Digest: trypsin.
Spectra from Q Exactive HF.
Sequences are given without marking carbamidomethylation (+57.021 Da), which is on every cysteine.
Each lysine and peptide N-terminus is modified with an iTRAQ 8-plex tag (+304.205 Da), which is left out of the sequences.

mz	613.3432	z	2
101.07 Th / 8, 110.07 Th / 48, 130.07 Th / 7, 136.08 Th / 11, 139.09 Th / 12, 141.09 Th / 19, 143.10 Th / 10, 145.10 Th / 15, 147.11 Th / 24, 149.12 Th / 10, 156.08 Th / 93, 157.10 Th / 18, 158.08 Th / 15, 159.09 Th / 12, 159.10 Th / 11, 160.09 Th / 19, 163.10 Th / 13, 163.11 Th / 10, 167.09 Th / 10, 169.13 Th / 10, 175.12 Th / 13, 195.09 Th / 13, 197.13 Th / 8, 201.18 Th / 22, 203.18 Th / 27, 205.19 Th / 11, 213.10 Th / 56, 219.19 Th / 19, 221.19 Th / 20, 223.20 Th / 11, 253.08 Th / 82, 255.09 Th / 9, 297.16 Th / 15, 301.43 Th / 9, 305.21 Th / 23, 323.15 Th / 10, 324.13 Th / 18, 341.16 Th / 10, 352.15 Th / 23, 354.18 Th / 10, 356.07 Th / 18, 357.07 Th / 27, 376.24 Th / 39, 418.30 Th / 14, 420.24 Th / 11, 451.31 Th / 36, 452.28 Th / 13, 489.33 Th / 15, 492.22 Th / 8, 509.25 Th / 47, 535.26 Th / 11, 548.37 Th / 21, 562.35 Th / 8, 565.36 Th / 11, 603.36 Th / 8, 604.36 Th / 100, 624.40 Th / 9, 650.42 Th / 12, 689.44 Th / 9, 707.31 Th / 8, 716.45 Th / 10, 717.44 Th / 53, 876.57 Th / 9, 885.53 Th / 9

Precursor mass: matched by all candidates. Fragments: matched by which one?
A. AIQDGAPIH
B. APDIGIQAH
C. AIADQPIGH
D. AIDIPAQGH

It is D, AIDIPAQGH.

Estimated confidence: confident
Identified fragments: 101.07 (Q immonium) | 110.07 (H immonium) | 156.08 (y1) | 195.09 (y2-H2O) | 213.10 (y2) | 297.16 (internal PAQ) | 323.15 (y3-H2O) | 324.13 (y3-NH3) | 341.16 (y3) | 354.18 (internal PAQG) | 376.24 (b1) | 489.33 (b2) | 492.22 (y5-NH3) | 509.25 (y5) | 604.36 (b3) | 717.44 (b4) | 885.53 (b6)